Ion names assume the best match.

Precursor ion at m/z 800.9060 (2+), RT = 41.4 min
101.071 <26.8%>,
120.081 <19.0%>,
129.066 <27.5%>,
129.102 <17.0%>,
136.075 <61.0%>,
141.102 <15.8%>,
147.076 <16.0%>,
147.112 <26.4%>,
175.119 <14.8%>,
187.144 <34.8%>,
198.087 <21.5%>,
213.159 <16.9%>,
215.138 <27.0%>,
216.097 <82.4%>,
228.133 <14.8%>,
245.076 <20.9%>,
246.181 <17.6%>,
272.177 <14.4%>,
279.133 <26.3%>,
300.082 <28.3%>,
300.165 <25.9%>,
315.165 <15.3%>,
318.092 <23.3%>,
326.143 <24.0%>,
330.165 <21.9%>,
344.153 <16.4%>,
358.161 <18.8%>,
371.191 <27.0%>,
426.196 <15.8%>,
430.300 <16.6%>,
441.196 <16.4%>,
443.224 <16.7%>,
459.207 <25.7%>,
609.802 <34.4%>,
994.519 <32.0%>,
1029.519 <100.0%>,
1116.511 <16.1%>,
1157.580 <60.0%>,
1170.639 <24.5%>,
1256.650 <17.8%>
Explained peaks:
y(1): 175.12
y(9): 1029.52
b(2): 215.14
b(3): 330.17
b(4): 459.21
b(4)-18: 441.20
a(2): 187.14
LDE internal: 358.16
Candidate peptides: {"TLDELPLEAESVER": "very likely"}
Theoretical neutral mass: 1599.7992 Da
Mass error: -1.1 ppm
Share of listed intensity explained: 24%
Cleavages seen: 5 of 13
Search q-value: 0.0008
Observed mass: 1599.797 Da
Order not shown by the fragments: T1-L2, P6-E13
Likely co-fragmented peptide: GASQVYSNTFDAIVK, 2+, precursor 800.40. Ions: b(2) 129.07, y(1) 147.11, b(3) 216.10, y(2) 246.18, b(4) 344.15, y(4) 430.30, b(5) 443.22, y(9) 994.52, y(10) 1157.58, y(11) 1256.65

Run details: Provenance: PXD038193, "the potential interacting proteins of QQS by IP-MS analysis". organism=Arabidopsis thaliana. Sample details: material: anthers; time: flower stage 12-15; genotype: QQS overexpression (35S:QQS-GFP); extract: anti-GFP immunoprecipitation. Digestion of the proteins employed trypsin. Precursors were fragmented using HCD; instrument: LTQ.